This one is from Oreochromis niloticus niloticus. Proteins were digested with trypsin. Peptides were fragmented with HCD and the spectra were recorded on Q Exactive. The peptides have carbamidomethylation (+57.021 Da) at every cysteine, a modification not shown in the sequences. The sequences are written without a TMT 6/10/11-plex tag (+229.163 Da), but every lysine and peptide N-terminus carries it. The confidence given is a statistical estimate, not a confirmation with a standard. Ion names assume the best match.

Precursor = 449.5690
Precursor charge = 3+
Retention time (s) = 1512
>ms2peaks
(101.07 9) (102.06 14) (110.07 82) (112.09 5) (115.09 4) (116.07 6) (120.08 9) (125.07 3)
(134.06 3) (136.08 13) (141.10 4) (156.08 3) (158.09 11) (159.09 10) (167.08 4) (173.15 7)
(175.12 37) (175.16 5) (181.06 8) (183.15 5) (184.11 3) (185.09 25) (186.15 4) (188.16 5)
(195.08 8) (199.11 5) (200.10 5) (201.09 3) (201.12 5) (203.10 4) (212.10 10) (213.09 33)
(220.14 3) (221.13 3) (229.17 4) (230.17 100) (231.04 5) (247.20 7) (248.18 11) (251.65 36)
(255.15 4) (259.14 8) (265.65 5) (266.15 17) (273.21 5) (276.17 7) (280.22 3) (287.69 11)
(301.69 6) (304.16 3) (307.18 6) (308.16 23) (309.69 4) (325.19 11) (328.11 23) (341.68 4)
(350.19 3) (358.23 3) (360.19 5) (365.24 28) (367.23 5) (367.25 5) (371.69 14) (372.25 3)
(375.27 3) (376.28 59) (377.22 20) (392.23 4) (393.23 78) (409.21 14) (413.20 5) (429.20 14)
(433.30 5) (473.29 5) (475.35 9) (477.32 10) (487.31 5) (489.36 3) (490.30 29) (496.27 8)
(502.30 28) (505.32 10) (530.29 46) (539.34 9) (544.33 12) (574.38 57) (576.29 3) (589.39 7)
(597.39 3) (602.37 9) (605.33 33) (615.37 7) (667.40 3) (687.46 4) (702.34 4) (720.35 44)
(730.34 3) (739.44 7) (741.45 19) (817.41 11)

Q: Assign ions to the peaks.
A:
- y1 +R, 175.12
- y2 +T, 276.17
- y3 +T, 377.22
- y4 +I, 490.30
- y5 +D, 605.33
- y6 +D, 720.35
- y7 +P, 817.41
- y7(2+), 409.21
- b1 +Y, 393.23
- b2 +H, 530.29
- b2(2+), 265.65
- b4(2+) +PD, 371.69
- b5(2+) +D, 429.20
- y1-NH3, 158.09
- y2-NH3, 259.14
- y3-NH3, 360.19
- y6-H2O, 702.34
- a1, 365.24
- a2, 502.30
- int. PD-CO, 185.09
- int. TT, 203.10
- int. PD, 213.09
- int. PDD, 328.11
- imm. H, 110.07
- imm. R-NH3, 112.09
- imm. Y, 136.08
- intact tag, 230.17

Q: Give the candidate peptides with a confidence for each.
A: YHPDDITTR (confidence 0.99)

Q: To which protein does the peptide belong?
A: Serrate, RNA effector molecule (SRRT, I3KGL2), residues 193 to 201.